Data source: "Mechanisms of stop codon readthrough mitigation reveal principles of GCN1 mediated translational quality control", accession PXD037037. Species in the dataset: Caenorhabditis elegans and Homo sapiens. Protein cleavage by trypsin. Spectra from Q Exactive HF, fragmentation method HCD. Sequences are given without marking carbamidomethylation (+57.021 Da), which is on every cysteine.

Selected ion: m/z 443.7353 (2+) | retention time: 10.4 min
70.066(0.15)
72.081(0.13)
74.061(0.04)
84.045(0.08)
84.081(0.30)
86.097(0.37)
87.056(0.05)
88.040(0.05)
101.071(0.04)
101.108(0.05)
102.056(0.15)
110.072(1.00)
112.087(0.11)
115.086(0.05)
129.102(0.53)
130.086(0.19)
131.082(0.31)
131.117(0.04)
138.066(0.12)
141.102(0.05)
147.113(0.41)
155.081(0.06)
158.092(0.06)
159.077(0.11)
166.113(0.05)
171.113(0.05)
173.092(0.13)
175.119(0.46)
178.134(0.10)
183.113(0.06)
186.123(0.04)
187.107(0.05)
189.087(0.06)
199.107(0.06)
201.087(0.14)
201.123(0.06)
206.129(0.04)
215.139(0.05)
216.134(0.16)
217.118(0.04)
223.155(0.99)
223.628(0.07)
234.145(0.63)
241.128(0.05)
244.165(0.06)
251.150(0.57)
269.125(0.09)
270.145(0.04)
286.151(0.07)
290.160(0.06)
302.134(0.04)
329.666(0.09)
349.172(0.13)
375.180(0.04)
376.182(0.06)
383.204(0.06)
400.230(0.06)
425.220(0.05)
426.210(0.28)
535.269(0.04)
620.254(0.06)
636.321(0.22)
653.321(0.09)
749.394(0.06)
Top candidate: HITSVDSK, 99%
PTMs: none; Formula: C37H63N11O14; Theoretical neutral mass: 885.4556 Da; Precursor error: +0.5 ppm; Matched intensity: 62%; Cleavages seen: 5 of 7; Observed mass: 885.456 Da; Order taken from the database: H1-I2, S4-V5
Annotated peaks: {"y1": 147.11, "y2": 234.15, "y3": 349.17, "y5": 535.27, "y6": 636.32, "b2": 251.15, "b6": 653.32, "y1-H2O": 129.10, "y1-NH3": 130.09, "y2-H2O": 216.13, "y2-NH3": 217.12, "a2": 223.16, "int(SV)": 187.11, "int(TS)": 189.09, "int(IT)": 215.14, "int(SVD)": 302.13, "imm(V)": 72.08, "imm(T)": 74.06, "imm(K-NH3)": 84.08, "imm(L/I)": 86.10, "imm(D)": 88.04, "imm(K)": 101.11, "imm(H)": 110.07}